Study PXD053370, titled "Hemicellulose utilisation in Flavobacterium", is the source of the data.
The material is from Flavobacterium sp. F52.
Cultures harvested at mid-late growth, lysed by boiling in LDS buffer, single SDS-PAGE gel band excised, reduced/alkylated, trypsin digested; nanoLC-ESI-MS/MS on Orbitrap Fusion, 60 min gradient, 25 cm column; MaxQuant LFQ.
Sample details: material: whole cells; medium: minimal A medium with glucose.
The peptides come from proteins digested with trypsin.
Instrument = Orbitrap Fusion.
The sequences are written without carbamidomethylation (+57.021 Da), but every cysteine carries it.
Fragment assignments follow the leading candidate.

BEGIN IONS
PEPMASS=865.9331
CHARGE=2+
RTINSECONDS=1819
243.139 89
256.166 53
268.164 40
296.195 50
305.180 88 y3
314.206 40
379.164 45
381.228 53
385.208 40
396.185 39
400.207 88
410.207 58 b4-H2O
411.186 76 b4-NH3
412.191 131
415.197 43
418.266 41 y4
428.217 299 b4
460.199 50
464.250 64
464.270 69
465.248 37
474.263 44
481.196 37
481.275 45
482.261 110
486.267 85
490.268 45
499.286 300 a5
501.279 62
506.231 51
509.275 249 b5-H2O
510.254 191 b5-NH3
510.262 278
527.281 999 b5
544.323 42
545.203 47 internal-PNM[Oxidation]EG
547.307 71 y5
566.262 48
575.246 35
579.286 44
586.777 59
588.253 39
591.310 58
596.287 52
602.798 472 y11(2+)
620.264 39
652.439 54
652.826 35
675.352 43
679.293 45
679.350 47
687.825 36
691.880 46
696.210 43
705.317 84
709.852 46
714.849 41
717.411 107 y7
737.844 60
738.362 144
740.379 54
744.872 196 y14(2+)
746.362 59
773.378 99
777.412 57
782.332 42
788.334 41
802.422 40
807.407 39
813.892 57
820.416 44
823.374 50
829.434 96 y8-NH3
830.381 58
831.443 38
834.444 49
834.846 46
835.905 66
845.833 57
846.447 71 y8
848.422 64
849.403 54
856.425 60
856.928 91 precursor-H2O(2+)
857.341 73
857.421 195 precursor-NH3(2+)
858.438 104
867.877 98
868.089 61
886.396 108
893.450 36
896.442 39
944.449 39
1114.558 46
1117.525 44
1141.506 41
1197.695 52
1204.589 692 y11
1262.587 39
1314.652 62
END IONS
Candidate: ELANVPNM[Oxidation]EGLELASK
Reliability: confident
Modifications: oxidation on M8
Precursor mass error: -2.3 ppm
Bonds covered: 8 of 15
Precursor neutral mass: 1729.852 Da